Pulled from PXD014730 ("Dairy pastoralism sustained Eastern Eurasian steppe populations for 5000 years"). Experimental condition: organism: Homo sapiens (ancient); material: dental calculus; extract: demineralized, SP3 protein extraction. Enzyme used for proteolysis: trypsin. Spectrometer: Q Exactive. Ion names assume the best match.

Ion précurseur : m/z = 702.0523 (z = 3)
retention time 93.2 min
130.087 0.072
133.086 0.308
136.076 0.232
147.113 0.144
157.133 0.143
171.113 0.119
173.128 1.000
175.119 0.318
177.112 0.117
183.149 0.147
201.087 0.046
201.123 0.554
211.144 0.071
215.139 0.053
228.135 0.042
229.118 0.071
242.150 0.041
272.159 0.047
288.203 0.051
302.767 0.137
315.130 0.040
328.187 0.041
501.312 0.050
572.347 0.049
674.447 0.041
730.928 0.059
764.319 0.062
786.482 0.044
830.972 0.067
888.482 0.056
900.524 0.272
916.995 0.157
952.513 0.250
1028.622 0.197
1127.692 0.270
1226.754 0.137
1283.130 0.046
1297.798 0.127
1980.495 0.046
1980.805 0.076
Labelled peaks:
* 175.119 = y1
* 501.312 = y5
* 572.347 = y6
* 786.482 = y8
* 900.524 = y9
* 1028.622 = y10
* 1127.692 = y11
* 1226.754 = y12
* 1297.798 = y13
* 730.928 = y14^2
* 830.972 = y16^2
* 888.482 = y17^2
* 916.995 = y18^2
* 952.513 = y19^2
* 201.123 = b2
* 272.159 = b3
* 173.128 = a2
* 171.113 = internal AV
* 201.087 = internal AE
* 215.139 = internal TL
* 242.150 = internal LAG
* 315.130 = internal AGN(deam)A
* 136.076 = imm(Y)
Assignment: SLAGN(deam)AEYAVVKNTLAAIAAR
Conf.: confident
Alternative assignments: none
Monoisotopic mass: 2103.1324 Da | Mass error: +1.3 ppm | Bond coverage: 14 of 20 | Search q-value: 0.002 | Neutral mass: 2103.135 Da